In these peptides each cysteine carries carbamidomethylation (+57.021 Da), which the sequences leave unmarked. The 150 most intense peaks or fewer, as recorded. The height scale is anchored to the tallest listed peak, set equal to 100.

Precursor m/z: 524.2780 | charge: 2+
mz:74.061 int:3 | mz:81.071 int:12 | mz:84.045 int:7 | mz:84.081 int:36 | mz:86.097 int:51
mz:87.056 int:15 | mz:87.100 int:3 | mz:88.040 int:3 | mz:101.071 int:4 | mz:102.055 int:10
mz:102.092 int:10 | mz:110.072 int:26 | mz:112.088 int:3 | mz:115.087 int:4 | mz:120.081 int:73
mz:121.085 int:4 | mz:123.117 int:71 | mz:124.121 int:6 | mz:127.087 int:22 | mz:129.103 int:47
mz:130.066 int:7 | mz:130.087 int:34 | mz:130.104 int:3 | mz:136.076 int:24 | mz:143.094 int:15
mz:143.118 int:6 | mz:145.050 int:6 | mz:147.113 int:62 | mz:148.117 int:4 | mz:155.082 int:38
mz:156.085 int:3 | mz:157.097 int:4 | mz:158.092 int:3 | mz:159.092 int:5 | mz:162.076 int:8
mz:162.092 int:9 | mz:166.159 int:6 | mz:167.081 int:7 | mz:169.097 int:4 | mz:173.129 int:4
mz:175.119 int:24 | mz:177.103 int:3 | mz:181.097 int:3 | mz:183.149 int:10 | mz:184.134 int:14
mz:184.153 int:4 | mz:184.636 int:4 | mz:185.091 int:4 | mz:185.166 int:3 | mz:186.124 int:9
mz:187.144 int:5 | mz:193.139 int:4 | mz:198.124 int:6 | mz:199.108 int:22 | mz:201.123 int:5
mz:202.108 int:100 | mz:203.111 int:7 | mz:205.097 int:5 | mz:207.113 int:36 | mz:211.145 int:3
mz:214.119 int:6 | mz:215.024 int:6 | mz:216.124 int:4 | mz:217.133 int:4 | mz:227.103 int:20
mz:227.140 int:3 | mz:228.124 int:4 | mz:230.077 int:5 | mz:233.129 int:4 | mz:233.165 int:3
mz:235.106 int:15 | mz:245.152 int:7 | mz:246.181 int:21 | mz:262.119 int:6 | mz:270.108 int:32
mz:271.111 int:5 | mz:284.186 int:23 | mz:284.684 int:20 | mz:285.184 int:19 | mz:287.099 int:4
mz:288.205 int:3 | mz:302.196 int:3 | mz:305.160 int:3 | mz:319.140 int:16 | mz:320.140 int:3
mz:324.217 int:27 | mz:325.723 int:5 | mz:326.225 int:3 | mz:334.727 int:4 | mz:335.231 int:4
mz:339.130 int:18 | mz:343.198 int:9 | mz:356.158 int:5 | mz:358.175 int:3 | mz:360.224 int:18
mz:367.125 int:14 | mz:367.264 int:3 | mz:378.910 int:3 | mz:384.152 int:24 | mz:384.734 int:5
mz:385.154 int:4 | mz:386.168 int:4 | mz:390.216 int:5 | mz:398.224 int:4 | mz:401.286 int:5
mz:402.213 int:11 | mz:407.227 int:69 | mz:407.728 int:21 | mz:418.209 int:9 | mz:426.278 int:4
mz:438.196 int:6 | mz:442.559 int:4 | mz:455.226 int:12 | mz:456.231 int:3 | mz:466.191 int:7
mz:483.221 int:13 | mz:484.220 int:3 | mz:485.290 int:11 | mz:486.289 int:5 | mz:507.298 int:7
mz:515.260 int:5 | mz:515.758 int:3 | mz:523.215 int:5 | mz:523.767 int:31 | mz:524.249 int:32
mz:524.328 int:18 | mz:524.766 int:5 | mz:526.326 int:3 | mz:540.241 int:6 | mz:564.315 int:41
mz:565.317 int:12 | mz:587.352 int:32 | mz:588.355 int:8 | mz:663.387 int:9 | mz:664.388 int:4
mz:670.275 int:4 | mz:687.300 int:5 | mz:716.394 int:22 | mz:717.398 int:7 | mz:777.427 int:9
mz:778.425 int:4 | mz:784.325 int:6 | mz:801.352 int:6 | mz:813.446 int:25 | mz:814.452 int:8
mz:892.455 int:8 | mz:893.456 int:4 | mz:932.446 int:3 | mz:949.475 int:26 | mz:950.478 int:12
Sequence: FSPEGELLR
Probability correct: 99%
Modified residues: none
Calculated monoisotopic mass: 1046.5397 Da
Error: +1.7 ppm
Share of listed intensity explained: 23%
Source protein: Regucalcin (Esi_0045_0050, D7G1H5)
Residues: 240-248
Species: Ectocarpus siliculosus
Observed mass: 1046.541 Da
Order taken from the database: F1-S2, G5-E6
Matched peaks: 120.08 = immonium F, 407.23 = y7(2+), 86.10 = immonium L/I, 207.11 = a2, 587.35 = y5, 813.45 = y7, 175.12 = y1, 716.39 = y6, 407.73 = y7(2+) 13C, 235.11 = b2, 102.06 = immonium E, 814.45 = y7 13C, 588.36 = y5 13C, 84.05 = immonium E-18, 717.40 = y6 13C, 401.29 = y3, 121.09 = immonium F 13C, 398.22 = y7-18(2+), 158.09 = y1-17, 112.09 = immonium R-17, 87.10 = immonium L/I 13C, 288.21 = y2

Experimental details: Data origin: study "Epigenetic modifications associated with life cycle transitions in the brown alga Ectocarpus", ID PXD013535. Sampled organism(s): Ectocarpus siliculosus. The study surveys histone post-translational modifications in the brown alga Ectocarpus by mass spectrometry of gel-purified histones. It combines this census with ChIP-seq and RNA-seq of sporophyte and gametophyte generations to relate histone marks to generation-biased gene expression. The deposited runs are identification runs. Recorded for this sample: strain: Ec32; material: histones from isolated nuclei; extract: acid-extracted histones, SDS-PAGE gel band, protease digest. Proteins were cut into peptides with trypsin. Measured on Q Exactive HF-X (HCD).